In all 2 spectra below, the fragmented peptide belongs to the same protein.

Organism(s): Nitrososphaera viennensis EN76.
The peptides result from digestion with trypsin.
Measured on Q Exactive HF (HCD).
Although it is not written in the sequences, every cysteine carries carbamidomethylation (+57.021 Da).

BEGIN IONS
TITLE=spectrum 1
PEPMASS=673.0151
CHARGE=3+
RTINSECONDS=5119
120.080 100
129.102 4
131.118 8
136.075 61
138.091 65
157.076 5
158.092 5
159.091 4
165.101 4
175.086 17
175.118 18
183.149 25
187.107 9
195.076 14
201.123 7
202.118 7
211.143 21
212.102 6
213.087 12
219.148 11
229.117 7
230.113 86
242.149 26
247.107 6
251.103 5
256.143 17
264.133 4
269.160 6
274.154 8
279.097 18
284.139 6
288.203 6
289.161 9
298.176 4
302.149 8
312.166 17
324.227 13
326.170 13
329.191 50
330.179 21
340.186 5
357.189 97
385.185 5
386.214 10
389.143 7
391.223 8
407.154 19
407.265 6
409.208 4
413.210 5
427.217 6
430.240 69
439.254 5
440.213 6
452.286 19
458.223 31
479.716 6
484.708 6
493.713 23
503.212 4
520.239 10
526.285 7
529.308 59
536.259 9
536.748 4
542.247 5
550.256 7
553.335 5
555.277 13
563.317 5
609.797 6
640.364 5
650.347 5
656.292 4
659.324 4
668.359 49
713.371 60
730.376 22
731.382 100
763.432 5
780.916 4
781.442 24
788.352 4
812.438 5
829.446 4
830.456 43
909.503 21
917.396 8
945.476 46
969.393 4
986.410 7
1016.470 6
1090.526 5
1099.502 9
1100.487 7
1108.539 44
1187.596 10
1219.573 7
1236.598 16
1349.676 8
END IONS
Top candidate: TQVEPILQYDVW[Oxidation]VTPGR, high, 90%
Fragment ions:
136.075 immonium Y
158.092 y_1-NH3
159.091 immonium W
165.101 y_3^2
175.118 y_1
183.149 int PI-CO
201.123 int VT
202.118 a_2
211.143 int PI
212.102 b_2-H2O
213.087 b_2-NH3
229.117 int VE
230.113 b_2
242.149 int LQ
251.103 int YD-CO
274.154 int VW[Oxidation]-CO
279.097 int YD
298.176 int VTP
302.149 int VW[Oxidation]
312.166 y_3-NH3
324.227 int PIL
326.170 int VEP
329.191 y_3
340.186 int EPI
357.189 y_6-H2O^2
407.154 int QYD
413.210 y_4-NH3
430.240 y_4
439.254 int VEPI
440.213 b_4-H2O
452.286 int PILQ
458.223 b_4
520.239 int LQYD
529.308 y_5
555.277 b_5
609.797 y_10-H2O^2
640.364 a_6
650.347 b_6-H2O
668.359 b_6
713.371 y_6-H2O
730.376 int PILQYD
731.382 y_6
763.432 b_7-H2O
781.442 b_7
812.438 y_7-H2O
830.456 y_7
909.503 b_8
945.476 y_8
1090.526 y_9-H2O
1108.539 y_9
1187.596 b_10
1219.573 y_10-NH3
1236.598 y_10
1349.676 y_11

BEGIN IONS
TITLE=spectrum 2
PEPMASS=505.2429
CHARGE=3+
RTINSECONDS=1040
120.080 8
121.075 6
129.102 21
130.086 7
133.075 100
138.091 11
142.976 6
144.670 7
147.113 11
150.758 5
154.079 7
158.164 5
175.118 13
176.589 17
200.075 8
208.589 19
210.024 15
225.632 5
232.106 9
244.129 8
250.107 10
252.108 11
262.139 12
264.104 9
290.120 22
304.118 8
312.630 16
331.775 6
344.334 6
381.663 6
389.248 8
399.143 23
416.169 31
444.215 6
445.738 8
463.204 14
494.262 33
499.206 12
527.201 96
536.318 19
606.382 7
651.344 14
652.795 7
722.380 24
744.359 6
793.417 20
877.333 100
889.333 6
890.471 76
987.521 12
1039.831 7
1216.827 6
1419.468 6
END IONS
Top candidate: HGGM[Oxidation]QPPAADFGGKK, very high, 98%
Fragment ions:
120.080 immonium F
129.102 y_1-H2O
130.086 y_1-NH3
147.113 y_1
200.075 b_4^2
252.108 b_3
264.104 b_5^2
304.118 b_6-NH3^2
312.630 b_6^2
389.248 y_4
399.143 b_4
445.738 y_9^2
463.204 b_5-CH4SO
494.262 y_10^2
499.206 a_5
527.201 b_5
536.318 y_5
651.344 y_6
722.380 y_7
793.417 y_8
890.471 y_9
987.521 y_10

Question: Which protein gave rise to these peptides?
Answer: Uncharacterized protein (NVIE_028080, A0A060HKP0).

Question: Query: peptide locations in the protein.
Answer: HGGMQPPAADFGGKK (30-44), TQVEPILQYDVWVTPGR (176-192).

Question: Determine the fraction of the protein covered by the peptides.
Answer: The protein has 463 residues and they cover 32 of them (7%).